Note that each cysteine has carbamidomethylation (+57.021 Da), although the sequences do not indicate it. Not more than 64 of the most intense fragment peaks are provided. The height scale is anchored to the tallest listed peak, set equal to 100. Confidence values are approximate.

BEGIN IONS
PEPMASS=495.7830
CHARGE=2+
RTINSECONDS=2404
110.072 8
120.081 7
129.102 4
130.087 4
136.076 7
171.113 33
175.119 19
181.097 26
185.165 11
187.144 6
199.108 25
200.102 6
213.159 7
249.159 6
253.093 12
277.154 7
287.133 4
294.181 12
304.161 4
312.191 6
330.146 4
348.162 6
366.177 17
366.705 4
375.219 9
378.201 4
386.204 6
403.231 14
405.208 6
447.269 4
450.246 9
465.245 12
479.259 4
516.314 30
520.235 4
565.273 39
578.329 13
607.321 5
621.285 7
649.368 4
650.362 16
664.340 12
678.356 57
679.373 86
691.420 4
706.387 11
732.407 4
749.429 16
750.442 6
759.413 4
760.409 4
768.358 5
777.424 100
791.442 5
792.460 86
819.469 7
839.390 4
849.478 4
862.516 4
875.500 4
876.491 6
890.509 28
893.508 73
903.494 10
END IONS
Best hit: PTLYIVER
How sure: 99%
Modifications: none
Theoretical neutral mass: 989.5546 Da
Precursor error: -3.2 ppm
Backbone bonds with an ion: 7 of 7
Source protein: Caveolae-associated protein 1 (CAVIN1, Q6NZI2)
Location: 4-11
Organism: Homo sapiens
Precursor neutral mass: 989.551 Da
Order not fixed by the main ion series: none
Peak labels:
175.119 → y1
304.161 → y2
403.231 → y3
516.314 → y4
679.373 → y5
792.460 → y6
893.508 → y7
199.108 → b2
312.191 → b3
287.133 → y2-NH3
386.204 → y3-NH3
875.500 → y7-H2O
181.097 → b2-H2O
294.181 → b3-H2O
171.113 → a2
185.165 → int IV-CO
213.159 → int IV
249.159 → int LY-CO
277.154 → int LY
378.201 → int TLY
136.076 → imm. Y

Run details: The origin of the sample is Homo sapiens. Dissociation method: HCD.